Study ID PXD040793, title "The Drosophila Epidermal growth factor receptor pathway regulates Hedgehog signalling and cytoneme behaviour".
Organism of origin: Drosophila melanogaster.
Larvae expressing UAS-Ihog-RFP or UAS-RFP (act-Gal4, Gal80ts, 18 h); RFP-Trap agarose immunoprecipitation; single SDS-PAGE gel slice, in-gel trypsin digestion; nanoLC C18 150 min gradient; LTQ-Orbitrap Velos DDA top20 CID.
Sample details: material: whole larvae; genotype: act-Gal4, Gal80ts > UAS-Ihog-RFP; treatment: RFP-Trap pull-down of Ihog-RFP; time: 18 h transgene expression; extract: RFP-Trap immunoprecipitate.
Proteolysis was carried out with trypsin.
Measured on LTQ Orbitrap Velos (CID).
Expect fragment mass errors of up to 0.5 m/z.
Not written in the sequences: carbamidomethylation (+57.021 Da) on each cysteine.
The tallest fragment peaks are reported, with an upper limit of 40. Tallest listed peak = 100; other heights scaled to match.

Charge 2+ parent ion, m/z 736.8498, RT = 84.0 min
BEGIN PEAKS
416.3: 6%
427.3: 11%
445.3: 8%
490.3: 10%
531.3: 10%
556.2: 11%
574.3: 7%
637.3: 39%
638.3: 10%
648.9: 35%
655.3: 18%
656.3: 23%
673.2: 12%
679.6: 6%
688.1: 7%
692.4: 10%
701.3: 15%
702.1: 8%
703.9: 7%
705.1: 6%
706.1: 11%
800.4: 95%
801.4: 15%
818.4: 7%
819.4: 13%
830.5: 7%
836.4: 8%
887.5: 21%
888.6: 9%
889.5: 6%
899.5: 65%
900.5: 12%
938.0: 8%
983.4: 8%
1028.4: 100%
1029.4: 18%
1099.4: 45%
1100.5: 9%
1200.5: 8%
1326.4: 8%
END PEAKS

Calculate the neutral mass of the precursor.
1471.685 Da, i.e. (m/z − 1.00728) × 2.

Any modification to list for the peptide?
No, nothing to report.

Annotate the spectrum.
* 490.3 = y4
* 637.3 = y5
* 800.4 = y6
* 899.5 = y7
* 1028.4 = y8
* 1099.4 = y9
* 1200.5 = y10
* 701.3 = y12++
* 445.3 = b5
* 574.3 = b6
* 673.2 = b7
* 836.4 = b8
* 983.4 = b9
* 1326.4 = b12
* 648.9 = y11-H2O++
* 692.4 = y12-H2O++
* 427.3 = b5-H2O
* 556.2 = b6-H2O
* 655.3 = b7-H2O
* 656.3 = b7-NH3
* 818.4 = b8-H2O
* 819.4 = b8-NH3
* 638.3 = y5 13C
* 801.4 = y6 13C
* 900.5 = y7 13C
* 1029.4 = y8 13C
* 1100.5 = y9 13C

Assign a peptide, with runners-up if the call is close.
ASNTAEVYFEDVK
Match confidence: 99%

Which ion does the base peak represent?
The annotation at m/z 1028.4 is y8, which stands for the last 8 residues (EVYFEDVK), charge 1+.

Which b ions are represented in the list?
b5, b6, b7, b8, b9 and b12.

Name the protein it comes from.
Very long-chain specific acyl-CoA dehydrogenase, mitochondrial (CG7461-RB, C9QPI7), residues 294 to 306 (not unique: other genes encoding it, 1).